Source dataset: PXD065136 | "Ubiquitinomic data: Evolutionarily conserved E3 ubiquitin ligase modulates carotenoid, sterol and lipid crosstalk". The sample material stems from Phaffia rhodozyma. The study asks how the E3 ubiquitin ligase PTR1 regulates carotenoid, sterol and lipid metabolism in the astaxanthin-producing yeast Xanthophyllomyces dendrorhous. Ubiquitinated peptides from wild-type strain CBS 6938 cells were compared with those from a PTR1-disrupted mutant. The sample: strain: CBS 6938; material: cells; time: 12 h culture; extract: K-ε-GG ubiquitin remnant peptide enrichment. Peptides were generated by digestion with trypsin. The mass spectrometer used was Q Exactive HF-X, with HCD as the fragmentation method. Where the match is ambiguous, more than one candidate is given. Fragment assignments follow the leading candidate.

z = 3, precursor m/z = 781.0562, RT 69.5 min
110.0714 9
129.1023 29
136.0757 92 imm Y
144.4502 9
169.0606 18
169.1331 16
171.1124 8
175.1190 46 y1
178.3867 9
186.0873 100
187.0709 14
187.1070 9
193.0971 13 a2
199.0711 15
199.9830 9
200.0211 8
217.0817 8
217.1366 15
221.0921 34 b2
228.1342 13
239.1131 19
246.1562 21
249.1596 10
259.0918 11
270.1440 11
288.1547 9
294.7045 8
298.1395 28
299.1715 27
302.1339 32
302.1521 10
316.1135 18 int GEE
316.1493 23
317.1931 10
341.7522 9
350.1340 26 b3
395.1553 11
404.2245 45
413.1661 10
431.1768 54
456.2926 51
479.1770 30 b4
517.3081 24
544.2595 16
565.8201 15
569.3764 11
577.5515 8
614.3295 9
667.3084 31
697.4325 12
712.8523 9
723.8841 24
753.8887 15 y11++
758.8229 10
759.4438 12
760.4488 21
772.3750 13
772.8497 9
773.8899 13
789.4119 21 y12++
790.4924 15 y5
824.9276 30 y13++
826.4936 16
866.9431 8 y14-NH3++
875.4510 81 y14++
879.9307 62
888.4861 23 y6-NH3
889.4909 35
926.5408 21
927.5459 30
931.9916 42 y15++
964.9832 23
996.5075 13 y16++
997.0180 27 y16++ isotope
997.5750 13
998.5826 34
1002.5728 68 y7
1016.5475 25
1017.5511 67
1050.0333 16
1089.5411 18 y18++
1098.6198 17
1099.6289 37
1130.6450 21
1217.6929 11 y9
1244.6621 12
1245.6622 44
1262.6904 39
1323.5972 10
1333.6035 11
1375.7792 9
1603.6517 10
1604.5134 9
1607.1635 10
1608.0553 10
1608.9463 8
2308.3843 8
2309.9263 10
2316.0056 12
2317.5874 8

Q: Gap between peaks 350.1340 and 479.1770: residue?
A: The residue mass of glutamate (E) is 129.0426, which matches the gap of 129.0430.

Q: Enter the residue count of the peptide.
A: The peptide is 19 residues long.

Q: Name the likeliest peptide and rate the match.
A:
1. YGEEITAAC[+57.0215]ESKPDLFLK[+114.0429]R (prob. 99%)
Probably mixed in: GQIYTATQQLPLAR, charge 2, m/z 780.43; its peaks: b2 186.0873, y2 246.1562, b3 299.1715, y4 456.2926, y5 569.3764, y6 697.4325, y8 926.5408, y9 997.5750, y10 1098.6198